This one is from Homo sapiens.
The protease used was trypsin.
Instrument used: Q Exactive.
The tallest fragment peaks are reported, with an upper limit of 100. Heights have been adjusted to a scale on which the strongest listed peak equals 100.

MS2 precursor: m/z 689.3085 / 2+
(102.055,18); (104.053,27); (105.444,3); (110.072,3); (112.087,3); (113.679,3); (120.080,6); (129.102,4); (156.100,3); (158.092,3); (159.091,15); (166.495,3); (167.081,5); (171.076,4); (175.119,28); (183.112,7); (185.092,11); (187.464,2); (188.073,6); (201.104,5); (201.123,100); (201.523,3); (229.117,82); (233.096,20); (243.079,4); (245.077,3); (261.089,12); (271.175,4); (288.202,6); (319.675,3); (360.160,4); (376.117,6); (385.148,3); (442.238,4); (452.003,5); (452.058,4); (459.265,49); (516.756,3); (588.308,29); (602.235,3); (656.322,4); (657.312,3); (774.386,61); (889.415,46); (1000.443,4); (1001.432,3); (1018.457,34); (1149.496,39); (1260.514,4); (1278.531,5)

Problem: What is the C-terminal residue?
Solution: Arginine [R].

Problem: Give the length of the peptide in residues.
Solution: Its length is 11 residues.

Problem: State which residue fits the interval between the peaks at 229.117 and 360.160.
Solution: Here the gap is 131.043, a match for methionine (M) with its residue mass of 131.040.

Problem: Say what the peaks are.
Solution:
175.119	y(1) +R
288.202	y(2) +L
459.265	y(4) +GN
588.308	y(5) +E
774.386	y(6) +W
889.415	y(7) +D
1018.457	y(8) +E
1149.496	y(9) +M
1278.531	y(10) +E
229.117	b(2) +VE
360.160	b(3) +M
158.092	y(1)-NH3
271.175	y(2)-NH3
442.238	y(4)-NH3
1000.443	y(8)-H2O
1001.432	y(8)-NH3
201.123	a(2)
233.096	int. EM-CO
243.079	int. EM-H2O
245.077	int. ED
261.089	int. EM
376.117	int. MED
102.055	imm(E)
104.053	imm(M)
112.087	imm(R-NH3)
159.091	imm(W)

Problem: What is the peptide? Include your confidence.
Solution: VEMEDWEGNLR (99%)

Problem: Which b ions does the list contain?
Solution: b2 and b3.